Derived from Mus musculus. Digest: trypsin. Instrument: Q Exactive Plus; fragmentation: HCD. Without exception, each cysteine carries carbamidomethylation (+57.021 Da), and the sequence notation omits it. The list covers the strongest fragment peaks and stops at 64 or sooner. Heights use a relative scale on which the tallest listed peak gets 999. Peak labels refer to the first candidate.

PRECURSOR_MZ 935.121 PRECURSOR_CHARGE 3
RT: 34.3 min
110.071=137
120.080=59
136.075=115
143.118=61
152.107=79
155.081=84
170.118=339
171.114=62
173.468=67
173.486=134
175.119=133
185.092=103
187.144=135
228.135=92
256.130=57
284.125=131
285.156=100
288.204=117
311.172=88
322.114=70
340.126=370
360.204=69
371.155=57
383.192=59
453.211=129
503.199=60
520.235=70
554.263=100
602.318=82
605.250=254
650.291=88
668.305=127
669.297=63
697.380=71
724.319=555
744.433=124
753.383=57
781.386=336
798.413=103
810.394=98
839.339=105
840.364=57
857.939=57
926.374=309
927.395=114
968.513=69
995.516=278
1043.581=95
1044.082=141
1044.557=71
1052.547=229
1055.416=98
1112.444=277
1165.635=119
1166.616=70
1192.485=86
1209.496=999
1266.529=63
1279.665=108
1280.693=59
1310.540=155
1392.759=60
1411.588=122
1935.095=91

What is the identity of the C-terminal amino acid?
R, that is, arginine.

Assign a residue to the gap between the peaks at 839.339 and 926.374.
The peaks are 87.035 apart, matching serine (S) with residue mass 87.032.

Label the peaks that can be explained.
[(175.119, "y1"), (360.204, "y3"), (520.235, "y4"), (724.319, "y6"), (839.339, "y7"), (926.374, "y8"), (1055.416, "y9"), (1112.444, "y10"), (1209.496, "y11"), (605.250, "y11^2+"), (1310.540, "y12"), (1411.588, "y13"), (340.126, "b3"), (453.211, "b4"), (554.263, "b5"), (668.305, "b6"), (781.386, "b7"), (995.516, "b8"), (1052.547, "b9"), (1165.635, "b10"), (1279.665, "b11"), (1392.759, "b12"), (503.199, "y4-NH3"), (1192.485, "y11-NH3"), (322.114, "b3-H2O"), (650.291, "b6-H2O"), (143.118, "int. GL-CO"), (155.081, "int. PG"), (171.114, "int. GL"), (228.135, "int. NL"), (256.130, "int. TPG"), (284.125, "int. PGE"), (285.156, "int. GLN"), (371.155, "int. PGES"), (110.071, "H immonium"), (120.080, "F immonium")]

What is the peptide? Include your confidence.
DSHITNLK[hydroxyisobutyryl]GLNLTTPGESDGFCANR
How sure: 90%
Alternative assignments: none found